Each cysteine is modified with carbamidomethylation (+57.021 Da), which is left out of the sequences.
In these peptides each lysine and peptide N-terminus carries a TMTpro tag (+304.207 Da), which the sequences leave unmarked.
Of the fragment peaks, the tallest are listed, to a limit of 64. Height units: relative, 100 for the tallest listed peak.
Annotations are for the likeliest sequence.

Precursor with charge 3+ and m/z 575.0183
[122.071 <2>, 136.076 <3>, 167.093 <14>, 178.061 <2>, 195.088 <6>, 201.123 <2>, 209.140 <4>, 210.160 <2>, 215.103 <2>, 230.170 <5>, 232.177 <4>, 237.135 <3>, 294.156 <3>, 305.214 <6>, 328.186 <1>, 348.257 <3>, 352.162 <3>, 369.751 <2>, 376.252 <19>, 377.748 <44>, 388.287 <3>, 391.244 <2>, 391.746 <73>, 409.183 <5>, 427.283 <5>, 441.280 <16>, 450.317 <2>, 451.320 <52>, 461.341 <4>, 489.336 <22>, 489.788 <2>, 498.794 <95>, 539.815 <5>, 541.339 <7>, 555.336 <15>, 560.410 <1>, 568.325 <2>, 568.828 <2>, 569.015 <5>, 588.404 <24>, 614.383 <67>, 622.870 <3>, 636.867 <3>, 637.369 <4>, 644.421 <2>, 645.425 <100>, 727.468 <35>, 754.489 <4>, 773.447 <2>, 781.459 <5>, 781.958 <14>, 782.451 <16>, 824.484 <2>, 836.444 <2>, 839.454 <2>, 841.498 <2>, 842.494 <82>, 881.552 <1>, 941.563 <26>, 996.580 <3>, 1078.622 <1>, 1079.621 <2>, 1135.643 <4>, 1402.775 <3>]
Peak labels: 136.08: imm Y, 167.09: int. GH-CO, 195.09: int. GH, 209.14: int. HV-CO, 215.10: int. VD, 237.14: int. HV, 294.16: int. VGH, 305.21: cleaved tag, 328.19: int. VDL, 348.26: a1, 352.16: int. HVD, 376.25: b1, 391.75: b5 2+, 409.18: int. GHVD, 441.28: b6 2+, 451.32: y1, 461.34: a2, 489.34: b2, 489.79: b7-H2O 2+, 498.79: b7 2+, 539.82: y6 2+, 555.34: b8 2+, 560.41: a3, 568.33: y7 2+, 568.83: y7 2+ iso1, 569.02: precursor-H2O 3+, 588.40: b3, 614.38: y2, 636.87: b9 2+, 637.37: b9 2+ iso1, 645.43: b4, 727.47: y3, 824.48: y4-H2O, 842.49: y4, 881.55: b6, 941.56: y5, 996.58: b7, 1078.62: y6, 1079.62: y6 iso1, 1135.64: y7
Candidate: AIVGHVDLYK
Match probability: 0.99
Elemental formula: C68[13C]14H133N15[15N]4O20
Calculated monoisotopic mass: 1722.0325 Da
Matched intensity: 84%
Backbone bonds with an ion: 9 of 9
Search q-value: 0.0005
Protein: Brain mitochondrial carrier protein 1 (Slc25a14, Q9Z2B2)
Location: 268-277
Precursor neutral mass: 1722.033 Da
Residues whose order the peaks leave open: none

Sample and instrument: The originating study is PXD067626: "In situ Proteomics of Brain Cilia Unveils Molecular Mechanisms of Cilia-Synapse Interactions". The sample was prepared from Mus musculus. Proximity biotinylation with an Arl13b-TurboID knock-in mouse was used to map the proteome of primary cilia in brain and compare it with kidney cilia. Streptavidin-enriched biotinylated proteins from TurboID and control tissues were quantified by multiplexed TMTpro proteomics after high-pH fractionation. Experimental condition: extract: streptavidin-enriched biotinylated proteins; fraction: fraction 9. Peptides were produced with trypsin as the protease. How were the ions fragmented? By HCD.